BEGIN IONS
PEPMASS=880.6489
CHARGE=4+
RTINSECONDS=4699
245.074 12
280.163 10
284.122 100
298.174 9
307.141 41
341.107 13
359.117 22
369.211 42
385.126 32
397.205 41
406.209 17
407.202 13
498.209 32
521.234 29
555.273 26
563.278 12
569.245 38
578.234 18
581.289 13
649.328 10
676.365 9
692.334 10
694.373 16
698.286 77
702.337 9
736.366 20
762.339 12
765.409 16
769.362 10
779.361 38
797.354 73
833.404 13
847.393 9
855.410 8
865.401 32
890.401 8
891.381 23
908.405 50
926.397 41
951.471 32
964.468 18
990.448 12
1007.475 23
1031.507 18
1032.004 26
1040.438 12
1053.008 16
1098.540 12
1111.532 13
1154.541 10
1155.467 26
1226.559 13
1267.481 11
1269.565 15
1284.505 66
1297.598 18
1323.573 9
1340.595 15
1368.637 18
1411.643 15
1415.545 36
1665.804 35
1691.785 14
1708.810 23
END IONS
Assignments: nothing assigned
Match: unassigned
Observed mass: 3518.566 Da

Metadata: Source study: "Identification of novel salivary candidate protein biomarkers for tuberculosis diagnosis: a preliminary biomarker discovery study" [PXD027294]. Sample species: Homo sapiens. Sample details: material: saliva. The proteins were cleaved with trypsin. Spectra from Q Exactive, fragmentation method HCD.